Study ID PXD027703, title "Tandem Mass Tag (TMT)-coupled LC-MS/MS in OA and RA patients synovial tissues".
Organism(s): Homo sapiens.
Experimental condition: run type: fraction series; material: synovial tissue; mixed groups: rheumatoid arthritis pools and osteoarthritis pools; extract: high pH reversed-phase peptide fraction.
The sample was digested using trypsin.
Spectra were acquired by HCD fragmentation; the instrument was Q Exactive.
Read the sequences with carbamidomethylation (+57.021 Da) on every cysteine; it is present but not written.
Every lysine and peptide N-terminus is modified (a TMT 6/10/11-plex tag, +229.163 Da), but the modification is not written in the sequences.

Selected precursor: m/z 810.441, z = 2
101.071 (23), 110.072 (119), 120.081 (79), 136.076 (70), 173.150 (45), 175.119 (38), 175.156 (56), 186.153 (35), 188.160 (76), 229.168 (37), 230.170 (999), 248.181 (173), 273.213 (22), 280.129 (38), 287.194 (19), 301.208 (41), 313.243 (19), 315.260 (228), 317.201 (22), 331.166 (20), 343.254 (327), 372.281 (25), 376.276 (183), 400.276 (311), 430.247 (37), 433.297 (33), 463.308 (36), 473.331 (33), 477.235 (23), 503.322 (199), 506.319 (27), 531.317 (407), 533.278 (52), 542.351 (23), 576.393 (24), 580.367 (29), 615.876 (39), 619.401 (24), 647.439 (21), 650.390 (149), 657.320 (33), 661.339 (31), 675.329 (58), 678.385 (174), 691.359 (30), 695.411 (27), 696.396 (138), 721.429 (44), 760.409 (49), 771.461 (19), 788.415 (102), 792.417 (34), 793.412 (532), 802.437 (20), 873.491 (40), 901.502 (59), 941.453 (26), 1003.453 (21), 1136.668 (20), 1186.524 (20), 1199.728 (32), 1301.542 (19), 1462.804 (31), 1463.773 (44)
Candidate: AEFNYSVGFK (confidence 0.90)
Modifications: only the fixed ones | Chemical formula: C71[13C]8H116N14[15N]2O20 | Theoretical neutral mass: 1618.8761 Da | Matched intensity: 27% | Bond coverage: 6 of 9 | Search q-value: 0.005 | Protein: Amyloid beta A4 precursor protein-binding family B member 1-interacting protein (APBB1IP, Q7Z5R6) | Species: Homo sapiens
Peak annotations:
y1 376.276
y3 580.367
b1 301.208
b2 430.247
b4 691.359
b6 941.453
y2-NH3 506.319
a1 273.213
immonium F 120.081
immonium Y 136.076
cleaved tag 230.170